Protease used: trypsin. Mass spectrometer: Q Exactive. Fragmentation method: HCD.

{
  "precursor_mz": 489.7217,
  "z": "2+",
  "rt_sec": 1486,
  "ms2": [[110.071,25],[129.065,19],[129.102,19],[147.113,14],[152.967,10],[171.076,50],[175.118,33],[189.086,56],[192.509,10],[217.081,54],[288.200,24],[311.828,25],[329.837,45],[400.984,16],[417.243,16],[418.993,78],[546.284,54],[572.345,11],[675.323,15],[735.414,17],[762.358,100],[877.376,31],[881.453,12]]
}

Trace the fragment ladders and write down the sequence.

The uncharged mass of the precursor at m/z 489.7217 (2+) is 977.429 Da.

y ladder (C-terminus first), start = water + proton (19.018):
y1 175.118: +156.100 = R
y2 288.200: +113.082 = L/I
y3 417.243: +129.043 = E
y4 546.284: +129.041 = E
y5 675.323: +129.039 = E
y6 762.358: +87.035 = S
y7 877.376: +115.018 = D
Delta mass, final y ion to intact peptide (MH+): 101.06 = T

Calculated mass 977.430 Da; matched peptide TDSEEEIR. Caveat: nothing in these steps tells L from I.

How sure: 0.99
Assignments: y1+ = 175.12; y2+ = 288.20; y3+ = 417.24; y4+ = 546.28; y5+ = 675.32; y6+ = 762.36; y7+ = 877.38; b2+ = 217.08; a2+ = 189.09